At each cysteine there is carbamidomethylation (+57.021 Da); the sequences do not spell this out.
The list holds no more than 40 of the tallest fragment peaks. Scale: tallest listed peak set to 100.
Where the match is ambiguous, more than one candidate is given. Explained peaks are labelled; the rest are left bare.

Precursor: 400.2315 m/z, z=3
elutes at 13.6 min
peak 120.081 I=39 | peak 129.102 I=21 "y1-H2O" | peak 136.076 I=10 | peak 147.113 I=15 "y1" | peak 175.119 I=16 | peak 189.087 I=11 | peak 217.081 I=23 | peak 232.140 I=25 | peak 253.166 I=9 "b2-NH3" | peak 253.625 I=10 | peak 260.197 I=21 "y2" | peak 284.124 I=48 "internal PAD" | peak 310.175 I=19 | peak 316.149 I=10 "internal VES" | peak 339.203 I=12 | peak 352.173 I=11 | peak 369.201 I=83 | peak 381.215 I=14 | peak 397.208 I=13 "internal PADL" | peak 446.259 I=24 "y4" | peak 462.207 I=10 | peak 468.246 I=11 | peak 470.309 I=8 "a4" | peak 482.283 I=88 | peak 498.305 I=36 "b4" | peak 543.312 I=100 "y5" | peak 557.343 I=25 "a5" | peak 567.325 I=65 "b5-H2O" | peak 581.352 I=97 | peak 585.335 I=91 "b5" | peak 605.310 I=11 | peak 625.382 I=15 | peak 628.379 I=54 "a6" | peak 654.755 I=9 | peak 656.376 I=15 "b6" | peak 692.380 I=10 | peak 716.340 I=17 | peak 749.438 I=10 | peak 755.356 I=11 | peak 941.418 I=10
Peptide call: LRVESAPADLK
Confidence: very high
Mods: none
Formula: C52H91N15O17
Calculated mass: 1197.6717 Da
Precursor mass error: +0.8 ppm
Explained intensity: 49%
Bonds covered: 6 of 10
Protein match: glutaredoxin-dependent peroxiredoxin (CHLRE_02g080900v5, A8I7V2)
Species: Chlamydomonas reinhardtii
Order not shown by the fragments: L1-E4, A8-D9

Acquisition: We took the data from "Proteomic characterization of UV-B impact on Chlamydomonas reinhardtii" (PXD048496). Species sampled: Chlamydomonas reinhardtii. The sample: material: cells, membrane-enriched pellet; treatment: control (UV-B blocked); time: 16 h; medium: High Salt Medium. enzyme=trypsin. Run on Q Exactive HF.